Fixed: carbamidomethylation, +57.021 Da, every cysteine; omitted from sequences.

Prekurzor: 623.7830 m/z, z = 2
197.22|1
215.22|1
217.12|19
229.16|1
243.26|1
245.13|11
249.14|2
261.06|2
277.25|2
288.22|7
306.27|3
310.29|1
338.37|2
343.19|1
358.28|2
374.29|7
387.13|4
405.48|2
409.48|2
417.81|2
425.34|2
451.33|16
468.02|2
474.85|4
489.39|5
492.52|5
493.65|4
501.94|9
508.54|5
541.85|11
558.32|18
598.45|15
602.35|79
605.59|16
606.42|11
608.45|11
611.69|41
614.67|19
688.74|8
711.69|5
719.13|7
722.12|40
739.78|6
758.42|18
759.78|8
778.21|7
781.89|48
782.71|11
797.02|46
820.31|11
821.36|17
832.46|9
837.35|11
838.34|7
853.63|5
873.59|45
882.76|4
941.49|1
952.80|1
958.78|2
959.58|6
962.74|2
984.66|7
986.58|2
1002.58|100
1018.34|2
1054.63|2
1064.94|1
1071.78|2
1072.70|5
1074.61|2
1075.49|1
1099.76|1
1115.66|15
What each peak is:
  217.12 a2
  245.13 b2
  288.22 y2
  374.29 b3
  451.33 y3
  489.39 b4
  501.94 y7++
  558.32 y8++
  598.45 y4
  614.67 parent-H2O++
  758.42 y5
  873.59 y6
  941.49 b7-H2O
  959.58 b7
  984.66 y7-H2O
  1002.58 y7
  1072.70 b8
  1115.66 y8
Top candidate: MLEDCFYIR
How sure: 50%
Other possibilities: MLEDCFYLR, probability 50%
Observed mass: 1245.551 Da

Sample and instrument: The sample under study is from Staphylococcus aureus subsp. aureus str. Newman. The sample: strain: Newman; material: cells; medium: chemically defined medium without methionine; treatment: methionine addition after methionine deprivation; dose: 10 mM methionine. For digestion, trypsin was used. Expect fragment mass errors of up to 0.5 m/z.